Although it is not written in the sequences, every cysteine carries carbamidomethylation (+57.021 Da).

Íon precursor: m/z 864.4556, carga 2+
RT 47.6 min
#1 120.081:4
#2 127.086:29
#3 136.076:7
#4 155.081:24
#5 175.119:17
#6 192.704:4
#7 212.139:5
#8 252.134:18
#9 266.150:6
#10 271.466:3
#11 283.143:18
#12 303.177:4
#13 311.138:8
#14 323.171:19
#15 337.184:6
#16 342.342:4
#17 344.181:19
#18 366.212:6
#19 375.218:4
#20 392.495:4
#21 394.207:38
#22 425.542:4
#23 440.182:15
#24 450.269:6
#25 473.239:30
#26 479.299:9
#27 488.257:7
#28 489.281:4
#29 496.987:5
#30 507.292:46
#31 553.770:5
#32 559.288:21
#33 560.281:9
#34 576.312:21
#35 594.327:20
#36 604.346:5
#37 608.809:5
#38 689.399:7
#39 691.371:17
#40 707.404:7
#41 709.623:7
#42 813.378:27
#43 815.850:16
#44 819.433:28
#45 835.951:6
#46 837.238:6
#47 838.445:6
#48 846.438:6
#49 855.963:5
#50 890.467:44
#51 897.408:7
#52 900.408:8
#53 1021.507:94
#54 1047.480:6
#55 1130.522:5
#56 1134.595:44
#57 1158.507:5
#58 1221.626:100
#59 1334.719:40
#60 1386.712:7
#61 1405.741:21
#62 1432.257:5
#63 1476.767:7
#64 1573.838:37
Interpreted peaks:
- y1, 175.119
- y2, 303.177
- y5, 604.346
- y6, 691.371
- y7, 819.433
- y8, 890.467
- y9, 1021.507
- y10, 1134.595
- y11, 1221.626
- y12, 1334.719
- y13, 1405.741
- y14, 1476.767
- y15, 1573.838
- y16^2, 835.951
- b2, 155.081
- b3, 252.134
- b4, 323.171
- b5, 394.207
- b6, 507.292
- b7, 594.327
- b8, 707.404
- b9, 838.445
- y10-17^2, 559.288
- b6-18, 489.281
- b7-18, 576.312
- b8-18, 689.399
- a2, 127.086
- a5, 366.212
- a6, 479.299
- internal PPA, 266.150
- internal PPAA, 337.184
- internal PPAAL, 450.269
Candidate peptides:
1. GPPAALSIMAQSTSIQR, 99%
Modifications: none
Chemical formula: C73H126N22O24S
Theoretical neutral mass: 1726.9036 Da
Precursor mass error: -4.0 ppm
Share of listed intensity explained: 74%
Backbone bonds with an ion: 14 of 16
Protein: E3 ubiquitin-protein ligase UBR4 (UBR4, Q5T4S7)
Position in protein: 504-520
Neutral mass: 1726.897 Da
Order taken from the database: T13-I15

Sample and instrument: Species: Homo sapiens. The spectra were recorded with HCD fragmentation.